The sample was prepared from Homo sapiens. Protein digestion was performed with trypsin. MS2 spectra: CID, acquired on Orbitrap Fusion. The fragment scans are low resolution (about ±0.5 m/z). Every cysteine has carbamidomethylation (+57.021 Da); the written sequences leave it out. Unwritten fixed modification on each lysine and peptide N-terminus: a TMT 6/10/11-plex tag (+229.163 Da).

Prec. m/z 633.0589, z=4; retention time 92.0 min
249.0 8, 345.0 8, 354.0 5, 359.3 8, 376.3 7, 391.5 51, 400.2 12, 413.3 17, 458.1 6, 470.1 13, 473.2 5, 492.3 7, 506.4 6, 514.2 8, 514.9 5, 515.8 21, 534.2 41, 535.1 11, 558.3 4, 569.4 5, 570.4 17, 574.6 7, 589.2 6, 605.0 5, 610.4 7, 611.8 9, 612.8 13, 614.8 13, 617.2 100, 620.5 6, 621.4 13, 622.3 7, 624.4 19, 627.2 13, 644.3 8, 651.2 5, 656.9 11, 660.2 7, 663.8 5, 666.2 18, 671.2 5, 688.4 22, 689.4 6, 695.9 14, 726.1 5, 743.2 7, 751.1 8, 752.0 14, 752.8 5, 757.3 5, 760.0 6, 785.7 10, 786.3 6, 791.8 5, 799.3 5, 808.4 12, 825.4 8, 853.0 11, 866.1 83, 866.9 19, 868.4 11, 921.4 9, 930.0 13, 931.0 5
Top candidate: VYPVHWQFSELDQHPM[+15.9949]DR (moderate, 75%); alternatively VYPVHWQFSELDQHP[+15.9949]MDR (very low, 20%)
These differ only in where the modification sits.
Protein match: SPARC-like protein 1 (SPARCL1, Q14515)
Identified fragments, assuming the first: y4 (534.2); y5 (671.2); y6 (799.3); y6(2+) (400.2); y11(2+) (695.9); y12(2+) (760.0); y13(2+) (853.0); y14(3+) (614.8); b2 (492.3); b4 (688.4); b5 (825.4); b5(2+) (413.3); b10(2+) (752.0); b11(2+) (808.4); b12(2+) (866.1); b13(2+) (930.0); b14(3+) (666.2); b7(2+) or y9-NH3(2+) (570.4); y4 isotope (535.1); b4 isotope (689.4)